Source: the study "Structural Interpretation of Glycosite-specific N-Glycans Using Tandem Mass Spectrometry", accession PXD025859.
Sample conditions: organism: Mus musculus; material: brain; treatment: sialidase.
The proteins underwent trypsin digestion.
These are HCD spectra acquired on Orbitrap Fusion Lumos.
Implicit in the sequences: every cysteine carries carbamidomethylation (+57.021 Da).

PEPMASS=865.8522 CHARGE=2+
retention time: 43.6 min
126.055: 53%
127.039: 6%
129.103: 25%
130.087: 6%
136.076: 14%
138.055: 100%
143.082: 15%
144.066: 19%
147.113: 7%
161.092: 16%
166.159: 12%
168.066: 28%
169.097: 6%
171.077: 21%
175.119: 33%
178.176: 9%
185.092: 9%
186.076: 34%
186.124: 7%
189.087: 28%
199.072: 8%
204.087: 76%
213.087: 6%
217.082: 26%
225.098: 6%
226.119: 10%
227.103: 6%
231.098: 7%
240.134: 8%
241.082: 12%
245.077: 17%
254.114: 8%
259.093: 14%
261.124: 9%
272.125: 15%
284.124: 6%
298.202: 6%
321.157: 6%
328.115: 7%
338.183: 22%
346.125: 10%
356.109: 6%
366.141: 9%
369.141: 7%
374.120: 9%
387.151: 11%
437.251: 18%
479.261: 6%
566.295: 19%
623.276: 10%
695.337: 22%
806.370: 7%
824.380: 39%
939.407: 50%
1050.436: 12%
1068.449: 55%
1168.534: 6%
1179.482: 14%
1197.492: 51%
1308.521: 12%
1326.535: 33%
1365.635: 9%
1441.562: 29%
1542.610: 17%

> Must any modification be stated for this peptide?
No, nothing to report.

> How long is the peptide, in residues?
Its length is 14 residues.

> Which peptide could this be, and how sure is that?
STTDEEEDEEEVYR (almost certain, 99%)

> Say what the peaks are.
  136.076 Imm-Y
  161.092 a2
  171.077 b2-18
  175.119 y1
  189.087 b2
  199.072 internal TD-18
  217.082 internal TD
  231.098 internal EE-28
  241.082 internal EE-18
  245.077 internal DE
  259.093 internal EE
  272.125 b3-18
  321.157 y2-17
  328.115 internal TDE-18
  338.183 y2
  346.125 internal TDE
  356.109 internal DEE-18
  374.120 internal DEE
  387.151 b4-18
  437.251 y3
  566.295 y4
  695.337 y5
  806.370 y6-18
  824.380 y6
  939.407 y7
  1050.436 y8-18
  1068.449 y8
  1179.482 y9-18
  1197.492 y9
  1308.521 y10-18
  1326.535 y10
  1441.562 y11
  1542.610 y12

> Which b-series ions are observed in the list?
b2.

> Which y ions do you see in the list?
y1, y2, y3, y4, y5, y6, y7, y8, y9, y10, y11 and y12.

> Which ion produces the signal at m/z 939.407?
m/z 939.407 represents y7, namely the last 7 residues (DEEEVYR), charge 1+.

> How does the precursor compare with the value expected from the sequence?
Theoretical m/z 865.8474; mass error +5.5 ppm.